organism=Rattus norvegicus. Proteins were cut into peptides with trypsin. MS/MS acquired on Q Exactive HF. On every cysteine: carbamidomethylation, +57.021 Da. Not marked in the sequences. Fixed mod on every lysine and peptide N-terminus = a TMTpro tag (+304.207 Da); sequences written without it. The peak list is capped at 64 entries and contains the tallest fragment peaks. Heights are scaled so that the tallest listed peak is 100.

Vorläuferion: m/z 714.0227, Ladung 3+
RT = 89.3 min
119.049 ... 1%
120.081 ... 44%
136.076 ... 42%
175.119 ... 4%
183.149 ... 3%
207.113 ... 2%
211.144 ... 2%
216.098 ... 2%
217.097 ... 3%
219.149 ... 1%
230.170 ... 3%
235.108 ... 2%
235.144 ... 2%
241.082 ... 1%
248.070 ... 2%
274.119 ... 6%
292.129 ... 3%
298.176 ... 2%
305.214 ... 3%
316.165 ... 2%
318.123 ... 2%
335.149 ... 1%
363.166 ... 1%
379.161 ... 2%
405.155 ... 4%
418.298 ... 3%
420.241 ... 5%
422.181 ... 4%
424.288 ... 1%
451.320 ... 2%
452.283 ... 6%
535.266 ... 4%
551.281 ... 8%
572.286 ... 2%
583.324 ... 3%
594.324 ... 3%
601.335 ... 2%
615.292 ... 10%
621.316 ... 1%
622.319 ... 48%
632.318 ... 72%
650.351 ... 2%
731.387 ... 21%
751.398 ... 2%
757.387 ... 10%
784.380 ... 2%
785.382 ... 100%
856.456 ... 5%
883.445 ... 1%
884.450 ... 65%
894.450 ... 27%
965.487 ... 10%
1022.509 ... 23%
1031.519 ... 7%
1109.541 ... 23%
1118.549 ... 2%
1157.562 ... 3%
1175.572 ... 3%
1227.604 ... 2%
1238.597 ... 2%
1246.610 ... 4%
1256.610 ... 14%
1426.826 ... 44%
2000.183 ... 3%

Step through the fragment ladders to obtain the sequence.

Precursor (3+) at m/z 714.0227: neutral mass 2139.046 Da.

y series, read from the C-terminus, starting from water plus a proton (19.018):
y1 175.119: +156.101 = R
y2 335.149: +160.030 = C(+57.02)
y3 422.181: +87.032 = S
y4 535.266: +113.085 = L/I
y5 632.318: +97.052 = P
y6 731.387: +99.069 = V
y7 894.450: +163.063 = Y
y8 965.487: +71.037 = A
y9 1022.509: +57.022 = G
y10 1109.541: +87.032 = S
y11 1256.610: +147.069 = F
From the final y ion to the whole peptide (MH+): 883.44 = unidentified residues

In the b series, reading runs from the N-terminus and begins at a proton (1.007):
b1 420.241: +419.234 = D with the terminal +304.21
b2 551.281: +131.040 = M
b3 622.319: +71.038 = A
b4 785.382: +163.063 = Y
b5 884.450: +99.068 = V
b6 1031.519: +147.069 = F
b7 1118.549: +87.030 = S
b8 1175.572: +57.023 = G
b9 1246.610: +71.038 = A

Answer: the peptide is DMAYVFSGAYVPLSCR, with calculated mass 2139.045 Da. These steps cannot tell L from I.

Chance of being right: 99%
Fragment matches:
ion	m/z
imm(F)	120.081
imm(Y)	136.076
y1	175.119
int(PL-CO)	183.149
int(AY-CO)	207.113
int(PL)	211.144
int(SGA)	216.098
int(AY)	235.108
int(SC)	248.070
int(FSG-H2O)	274.119
int(FSG)	292.129
int(PLS)	298.176
whole tag	305.214
y2-NH3	318.123
y2	335.149
int(FSGA)	363.166
int(SGAY)	379.161
y3-NH3	405.155
b1	420.241
y3	422.181
y4	535.266
b2	551.281
a3	594.324
y5-NH3	615.292
b3	622.319
y5	632.318
y6	731.387
a4	757.387
b4	785.382
a5	856.456
b5	884.450
y7	894.450
y8	965.487
y9	1022.509
b6	1031.519
y10	1109.541
b7	1118.549
b8-H2O	1157.562
b8	1175.572
y11-H2O	1238.597
b9	1246.610
y11	1256.610